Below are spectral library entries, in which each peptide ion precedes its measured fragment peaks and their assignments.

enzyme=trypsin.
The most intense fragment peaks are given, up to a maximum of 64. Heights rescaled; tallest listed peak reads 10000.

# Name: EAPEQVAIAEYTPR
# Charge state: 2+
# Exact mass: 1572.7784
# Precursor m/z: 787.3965
|m/z|Rel. Int.|ion|
|:-:|:-:|:-:|
|120.081|2092||
|127.087|580||
|129.102|861||
|130.065|495||
|136.076|1859|Imm-Y|
|155.082|646||
|159.091|1617||
|171.113|499|internal-VA|
|173.092|1151|a(2)|
|173.128|576||
|175.119|2365|y(1)|
|183.112|509||
|183.149|584||
|199.108|2661|internal-TP|
|200.138|586|internal-QV-CO|
|201.087|637|b(2)|
|227.102|4377|internal-PE|
|228.134|498|internal-QV|
|244.129|1440||
|255.145|1299|y(2)-NH3|
|258.108|771|internal-EQ|
|270.145|522|a(3)|
|272.172|2230|y(2)|
|280.129|743|b(3)-H2O|
|327.167|617||
|339.167|501||
|348.086|629||
|351.111|1503||
|355.161|9199|internal-PEQ|
|373.218|825|y(3)|
|397.116|1147||
|426.194|554||
|426.235|742||
|436.127|928||
|454.138|1061||
|454.230|1814|internal-PEQV|
|497.270|704||
|525.267|1659|internal-PEQVA|
|536.285|1797|y(4)|
|537.218|576||
|613.375|829||
|636.297|804|b(6)-H2O|
|651.396|894||
|665.325|1475|y(5)|
|679.388|818||
|736.362|6040|y(6)|
|798.460|742||
|823.365|518||
|824.372|535||
|826.458|745||
|849.445|4460|y(7)|
|876.467|526||
|920.482|10000|y(8)|
|961.526|1022||
|989.526|618||
|1019.550|4321|y(9)|
|1089.592|779||
|1117.587|576||
|1130.591|614|y(10)-NH3|
|1146.620|527||
|1147.608|2688|y(10)|
|1174.595|560||
|1276.652|1283|y(11)|
|1373.705|918|y(12)|
$$$$
Confidence: very strong, 99%

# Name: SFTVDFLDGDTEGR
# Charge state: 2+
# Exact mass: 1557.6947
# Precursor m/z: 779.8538
|m/z|Rel. Int.|ion|
|:-:|:-:|:-:|
|120.081|4177|Imm-F|
|127.087|2197||
|129.103|1227||
|130.065|775||
|136.076|2786||
|143.118|585||
|155.081|1470||
|155.118|865||
|158.092|693|y(1)-NH3|
|159.091|2081||
|169.097|649||
|171.113|681||
|173.129|3994|internal-TV-CO|
|175.087|1554||
|175.119|2981|y(1)|
|183.114|572|internal-TV-H2O|
|183.149|711||
|187.144|562||
|201.123|1835|internal-TV|
|207.113|10000|a(2)|
|224.140|1483||
|231.113|574|internal-FT-H2O|
|232.140|3811|y(2)|
|235.108|6572|b(2)|
|235.142|921||
|240.171|651||
|249.123|630|internal-FT|
|252.134|1289||
|263.103|994|internal-DF|
|268.165|867||
|272.172|678||
|279.134|572||
|290.150|893||
|292.131|568||
|298.140|687|internal-TVD-H2O|
|309.156|1693||
|316.150|2115|internal-TVD|
|318.145|6895|b(3)-H2O|
|336.155|3579|b(3)|
|389.218|1096||
|394.246|1016||
|397.207|921||
|417.213|1063|b(4)-H2O|
|422.149|930||
|445.208|573|y(4)-NH3|
|462.231|4551|y(4)|
|532.240|651|b(5)-H2O|
|634.279|7656|y(6)|
|694.352|873||
|749.304|5439|y(7)|
|758.405|656||
|775.426|3538||
|860.376|615||
|862.389|4312|y(8)|
|991.502|2235||
|1009.458|4907|y(9)|
|1120.543|2681||
|1124.484|6479|y(10)|
|1144.611|1143||
|1223.544|1577|y(11)|
|1290.648|2129||
|1324.604|1379|y(12)|
|1387.692|706||
|1388.678|731||
$$$$
Confidence: very strong, 99%

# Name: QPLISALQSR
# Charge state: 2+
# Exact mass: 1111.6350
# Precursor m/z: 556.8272
|m/z|Rel. Int.|ion|
|:-:|:-:|:-:|
|120.081|10000||
|127.087|3108||
|129.066|797||
|129.102|3484||
|130.066|834||
|136.076|9604||
|143.118|995||
|157.076|1080||
|157.134|1914||
|158.094|1460|y(1)-NH3|
|159.076|1042||
|159.091|721||
|164.111|1193||
|171.113|927||
|173.129|2776||
|175.087|769||
|175.119|7603|y(1)|
|180.113|1792||
|181.097|1321||
|183.149|3342||
|185.128|1492||
|185.165|2024||
|199.180|3127||
|201.123|1754||
|208.108|5483|b(2)-H2O|
|209.092|1437|b(2)-NH3|
|211.144|1220||
|212.104|747||
|219.149|2311||
|226.119|1172|b(2)|
|240.097|1858||
|241.155|720||
|245.095|757||
|251.069|899||
|262.151|884|y(2)|
|272.172|3572||
|288.203|1137||
|294.182|1660||
|325.187|1127||
|353.182|3752||
|390.209|925|y(3)|
|407.265|830||
|409.231|1133||
|424.217|1025||
|484.742|782||
|503.298|1141|y(4)|
|546.335|897||
|547.820|5728|prec-H2O++|
|572.317|715||
|574.333|2479|y(5)|
|580.320|2197||
|589.342|1888||
|591.333|967||
|641.413|881||
|651.395|1010||
|659.373|1120||
|661.363|9858|y(6)|
|667.388|798||
|679.388|957||
|684.417|1428||
|688.418|916||
|754.393|1758||
|774.442|2710|y(7)|
|887.531|4497|y(8)|
$$$$
Confidence: very strong, 99%

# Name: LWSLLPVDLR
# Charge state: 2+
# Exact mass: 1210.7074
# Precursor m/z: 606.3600
|m/z|Rel. Int.|ion|
|:-:|:-:|:-:|
|120.081|1851||
|127.086|975||
|129.102|723||
|130.065|2786||
|132.081|1360||
|133.064|302||
|136.076|1614||
|141.092|666||
|141.102|7344||
|143.761|341||
|159.092|1770|Imm-W|
|166.086|421||
|169.075|426||
|169.134|693|internal-PV-CO|
|171.113|574||
|173.093|325||
|175.120|2329|y(1)|
|183.113|623|internal-SL-H2O|
|183.149|692|internal-LP-CO|
|187.086|1774||
|197.128|756|internal-PV|
|199.180|673|internal-LL-CO|
|201.124|900|internal-SL|
|211.144|456|internal-LP|
|227.153|503||
|227.176|543|internal-LL|
|229.117|457|internal-DL|
|231.316|355||
|233.057|657||
|240.134|452||
|240.694|357||
|251.067|1152||
|252.135|358||
|253.068|504||
|256.107|417||
|265.525|380||
|272.175|3655|a(2)|
|288.203|10000|y(2)|
|296.196|547|internal-SLL-H2O|
|300.171|2705|b(2)|
|302.218|392||
|312.155|584|internal-PVD|
|314.208|880|internal-SLL|
|323.088|461||
|358.692|452||
|369.193|2600|b(3)-H2O|
|387.201|1182|b(3)|
|425.242|391|internal-LPVD|
|454.281|483||
|573.299|385||
|582.326|693|y(5)-NH3|
|599.350|6392|y(5)|
|638.488|393||
|712.436|2272|y(6)|
|825.515|1443|y(7)|
|912.547|7363|y(8)|
$$$$
Confidence: very strong, 99%